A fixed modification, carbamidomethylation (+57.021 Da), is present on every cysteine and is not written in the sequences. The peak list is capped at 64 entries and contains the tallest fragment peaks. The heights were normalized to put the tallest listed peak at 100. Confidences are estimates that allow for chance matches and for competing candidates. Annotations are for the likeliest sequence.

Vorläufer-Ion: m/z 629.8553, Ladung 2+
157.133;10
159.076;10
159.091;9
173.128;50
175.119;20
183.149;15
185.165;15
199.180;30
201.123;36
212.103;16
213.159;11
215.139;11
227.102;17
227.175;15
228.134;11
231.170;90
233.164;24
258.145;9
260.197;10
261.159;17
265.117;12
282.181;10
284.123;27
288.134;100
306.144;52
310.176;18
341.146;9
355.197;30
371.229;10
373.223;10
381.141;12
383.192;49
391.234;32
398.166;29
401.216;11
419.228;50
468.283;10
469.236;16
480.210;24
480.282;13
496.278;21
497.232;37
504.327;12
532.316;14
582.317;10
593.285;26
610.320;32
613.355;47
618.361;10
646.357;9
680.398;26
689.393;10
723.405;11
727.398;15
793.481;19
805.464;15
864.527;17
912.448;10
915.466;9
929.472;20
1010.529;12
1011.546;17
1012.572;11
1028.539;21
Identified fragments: 288.134 is b(3)-H2O, 231.170 is y(2), 306.144 is b(3), 419.228 is b(4), 383.192 is internal PEGV, 613.355 is y(6), 391.234 is a(4), 398.166 is internal NPEG, 284.123 is internal PEG, 496.278 is internal PEGVL, 1028.539 is b(10), 929.472 is b(9), 727.398 is y(7), 532.316 is b(5), 1010.529 is b(10)-H2O, 401.216 is b(4)-H2O, 213.159 is y(2)-H2O, 159.076 is b(2), 912.448 is b(9)-NH3, 618.361 is a(6), 646.357 is b(6), 341.146 is internal NPE
Best match: GTFIINPEGVLV
Assignment confidence: 99%
Not ruled out: none found
Mods: none | Molecular formula: C59H95N13O17 | Calculated monoisotopic mass: 1257.6969 Da | Protein match: Alkyl hydroperoxide reductase C (ahpC1, O66779) | Protein positions: 139-150 | Observed mass: 1257.696 Da | Specificity: one end was not made by the enzyme | Order not fixed by the main ion series: G1-T2, P7-G9, L11-V12

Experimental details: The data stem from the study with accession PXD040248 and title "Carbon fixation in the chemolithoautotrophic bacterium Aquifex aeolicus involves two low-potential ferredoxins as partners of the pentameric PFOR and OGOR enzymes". Species: Aquifex aeolicus. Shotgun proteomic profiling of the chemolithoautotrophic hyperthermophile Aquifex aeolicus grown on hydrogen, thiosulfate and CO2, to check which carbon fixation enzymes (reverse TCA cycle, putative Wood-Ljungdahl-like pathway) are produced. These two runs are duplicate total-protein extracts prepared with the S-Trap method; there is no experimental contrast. The sample: strain: VF5; material: cells; medium: SME mineral medium with thiosulfate under H2/CO2; time: late exponential phase; extract: total protein extract (5% SDS), S-Trap digestion. Proteins were cut into peptides with trypsin. Peptides were fragmented with HCD and the spectra were recorded on Q Exactive.